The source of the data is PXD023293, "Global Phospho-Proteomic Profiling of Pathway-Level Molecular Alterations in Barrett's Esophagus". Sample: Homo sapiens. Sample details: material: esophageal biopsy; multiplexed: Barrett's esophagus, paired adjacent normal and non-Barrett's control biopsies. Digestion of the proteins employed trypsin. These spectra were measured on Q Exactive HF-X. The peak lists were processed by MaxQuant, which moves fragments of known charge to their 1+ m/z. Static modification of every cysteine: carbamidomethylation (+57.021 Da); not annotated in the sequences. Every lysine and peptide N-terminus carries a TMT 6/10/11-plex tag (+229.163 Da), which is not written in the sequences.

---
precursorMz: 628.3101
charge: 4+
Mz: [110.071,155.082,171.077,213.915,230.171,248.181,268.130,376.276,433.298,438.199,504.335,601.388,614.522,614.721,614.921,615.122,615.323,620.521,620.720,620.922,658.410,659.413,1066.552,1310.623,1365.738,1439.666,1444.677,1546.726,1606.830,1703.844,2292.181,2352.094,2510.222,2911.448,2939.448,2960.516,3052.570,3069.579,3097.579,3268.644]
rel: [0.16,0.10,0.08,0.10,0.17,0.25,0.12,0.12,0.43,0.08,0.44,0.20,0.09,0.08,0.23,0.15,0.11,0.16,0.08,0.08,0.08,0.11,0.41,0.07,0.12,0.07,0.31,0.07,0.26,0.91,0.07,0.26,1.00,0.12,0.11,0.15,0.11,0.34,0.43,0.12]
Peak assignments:
376.276  y1
1066.552  y7
1310.623  y9
1439.666  y10
1444.677  b10
2510.222  parent
230.171  intact tag
Interpretation: RLEGQEEEEDNRDSSMK
P(correct): 90%
Modifications: only the fixed ones | Taxon: Homo sapiens | Measured neutral mass: 2509.211 Da | Residues whose order the peaks leave open: R1-E7, E9-D10, N11-M16